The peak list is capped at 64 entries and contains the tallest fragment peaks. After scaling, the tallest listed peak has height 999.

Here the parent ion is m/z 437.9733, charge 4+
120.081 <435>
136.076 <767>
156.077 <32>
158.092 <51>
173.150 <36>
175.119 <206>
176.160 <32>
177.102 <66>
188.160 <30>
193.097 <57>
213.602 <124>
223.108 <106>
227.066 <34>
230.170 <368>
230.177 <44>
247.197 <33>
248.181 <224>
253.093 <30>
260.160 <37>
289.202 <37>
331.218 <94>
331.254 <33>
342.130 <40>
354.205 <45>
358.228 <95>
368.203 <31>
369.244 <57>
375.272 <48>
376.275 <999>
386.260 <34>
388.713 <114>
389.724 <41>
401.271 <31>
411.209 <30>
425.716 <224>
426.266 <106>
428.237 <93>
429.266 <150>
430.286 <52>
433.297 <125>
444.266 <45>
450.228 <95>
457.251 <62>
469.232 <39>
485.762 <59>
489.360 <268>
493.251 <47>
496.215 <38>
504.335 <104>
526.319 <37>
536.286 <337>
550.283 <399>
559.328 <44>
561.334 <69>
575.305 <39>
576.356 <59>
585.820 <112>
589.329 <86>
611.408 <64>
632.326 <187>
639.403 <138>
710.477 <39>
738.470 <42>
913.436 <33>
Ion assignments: y1 +R 175.119, y2 +R 331.218, y7^2+ 450.228, b4^2+ 368.203, b5^2+ +D 425.716, b6^2+ +S 469.232, y1-NH3 158.092, y3-NH3 428.237, y4-NH3 575.305, y5-NH3 632.326, b2-NH3 426.266, b3-NH3 589.329, imm(F) 120.081, imm(Y) 136.076, intact tag 230.170
Possible sequences:
  [TMT6plex]-RGYEDSYGFNRR	0.90
Mods: a TMT 6/10/11-plex tag on the N-terminus
Monoisotopic mass: 1747.8593 Da
Matched intensity: 37%
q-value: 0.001
Species: Mus musculus
Precursor neutral mass: 1747.864 Da

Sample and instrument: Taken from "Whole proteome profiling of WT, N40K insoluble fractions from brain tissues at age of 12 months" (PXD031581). Organism: Mus musculus. Protease: trypsin. The instrument was Q Exactive HF, and the fragmentation method was HCD.